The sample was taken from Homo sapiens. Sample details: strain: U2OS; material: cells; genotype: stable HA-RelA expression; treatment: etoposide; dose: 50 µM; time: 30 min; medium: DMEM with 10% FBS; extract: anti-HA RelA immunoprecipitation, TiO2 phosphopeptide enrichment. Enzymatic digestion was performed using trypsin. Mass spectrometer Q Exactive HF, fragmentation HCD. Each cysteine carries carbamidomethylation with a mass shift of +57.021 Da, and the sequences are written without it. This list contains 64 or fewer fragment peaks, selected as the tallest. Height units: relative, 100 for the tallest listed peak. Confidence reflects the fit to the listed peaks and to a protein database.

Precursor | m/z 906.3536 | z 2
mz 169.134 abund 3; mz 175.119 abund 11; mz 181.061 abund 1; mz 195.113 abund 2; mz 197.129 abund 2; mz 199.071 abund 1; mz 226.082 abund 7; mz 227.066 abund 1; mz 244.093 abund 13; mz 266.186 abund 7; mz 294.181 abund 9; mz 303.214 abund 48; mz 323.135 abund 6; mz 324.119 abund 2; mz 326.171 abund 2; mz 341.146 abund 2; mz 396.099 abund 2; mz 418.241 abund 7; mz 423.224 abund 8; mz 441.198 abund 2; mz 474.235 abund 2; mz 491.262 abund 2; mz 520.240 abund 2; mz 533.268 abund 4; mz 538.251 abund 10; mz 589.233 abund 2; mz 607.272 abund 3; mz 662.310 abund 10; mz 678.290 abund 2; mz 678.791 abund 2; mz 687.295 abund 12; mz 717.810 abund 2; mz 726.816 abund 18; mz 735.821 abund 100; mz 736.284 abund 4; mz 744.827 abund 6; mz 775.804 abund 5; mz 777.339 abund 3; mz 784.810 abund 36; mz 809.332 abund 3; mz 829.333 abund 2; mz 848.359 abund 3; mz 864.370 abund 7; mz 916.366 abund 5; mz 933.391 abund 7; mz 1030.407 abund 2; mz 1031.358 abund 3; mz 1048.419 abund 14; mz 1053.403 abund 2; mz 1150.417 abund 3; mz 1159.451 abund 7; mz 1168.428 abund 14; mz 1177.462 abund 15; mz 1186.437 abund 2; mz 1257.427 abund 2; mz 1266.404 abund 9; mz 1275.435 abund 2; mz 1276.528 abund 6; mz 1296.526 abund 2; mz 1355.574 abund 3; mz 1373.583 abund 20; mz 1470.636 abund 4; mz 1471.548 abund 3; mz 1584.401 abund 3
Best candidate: ENPPVEDS[+79.9663]SDEDDKR
Match probability: 98%
Modifications: phosphorylation on S8
Chemical formula: C68H107N20O36P
Theoretical neutral mass: 1810.6894 Da
Explained intensity: 78%
Backbone bonds with an ion: 10 of 14
Source protein: Dolichyl-diphosphooligosaccharide--protein glycosyltransferase subunit STT3B (STT3B, Q8TCJ2)
Taxon: Homo sapiens
Precursor neutral mass: 1810.693 Da
What each peak is:
mz 169.134 abund 3 = internal-PV-CO; mz 175.119 abund 11 = y1; mz 181.061 abund 1 = unknown; mz 195.113 abund 2 = internal-PP; mz 197.129 abund 2 = internal-PV; mz 199.071 abund 1 = unknown; mz 226.082 abund 7 = b2-H2O; mz 227.066 abund 1 = b2-NH3; mz 244.093 abund 13 = b2; mz 266.186 abund 7 = unknown; mz 294.181 abund 9 = internal-PPV; mz 303.214 abund 48 = y2; mz 323.135 abund 6 = b3-H2O; mz 324.119 abund 2 = b3-NH3; mz 326.171 abund 2 = internal-PVE; mz 341.146 abund 2 = b3; mz 396.099 abund 2 = unknown; mz 418.241 abund 7 = y3; mz 423.224 abund 8 = internal-PPVE; mz 441.198 abund 2 = internal-PVED; mz 474.235 abund 2 = unknown; mz 491.262 abund 2 = unknown; mz 520.240 abund 2 = b5-NH3; mz 533.268 abund 4 = y4; mz 538.251 abund 10 = internal-PPVED; mz 589.233 abund 2 = y10-H3PO4++; mz 607.272 abund 3 = unknown; mz 662.310 abund 10 = y5; mz 678.290 abund 2 = unknown; mz 678.791 abund 2 = unknown; mz 687.295 abund 12 = y12-H3PO4++; mz 717.810 abund 2 = unknown; mz 726.816 abund 18 = unknown; mz 735.821 abund 100 = y13-H3PO4++; mz 736.284 abund 4 = y12++; mz 744.827 abund 6 = unknown; mz 775.804 abund 5 = y13-H2O++; mz 777.339 abund 3 = y6; mz 784.810 abund 36 = y13++; mz 809.332 abund 3 = unknown; mz 829.333 abund 2 = unknown; mz 848.359 abund 3 = unknown; mz 864.370 abund 7 = y7; mz 916.366 abund 5 = unknown; mz 933.391 abund 7 = y8-H3PO4; mz 1030.407 abund 2 = unknown; mz 1031.358 abund 3 = unknown; mz 1048.419 abund 14 = y9-H3PO4; mz 1053.403 abund 2 = unknown; mz 1150.417 abund 3 = unknown; mz 1159.451 abund 7 = unknown; mz 1168.428 abund 14 = unknown; mz 1177.462 abund 15 = y10-H3PO4; mz 1186.437 abund 2 = unknown; mz 1257.427 abund 2 = y10-H2O; mz 1266.404 abund 9 = unknown; mz 1275.435 abund 2 = y10; mz 1276.528 abund 6 = y11-H3PO4; mz 1296.526 abund 2 = unknown; mz 1355.574 abund 3 = unknown; mz 1373.583 abund 20 = y12-H3PO4; mz 1470.636 abund 4 = y13-H3PO4; mz 1471.548 abund 3 = y12; mz 1584.401 abund 3 = unknown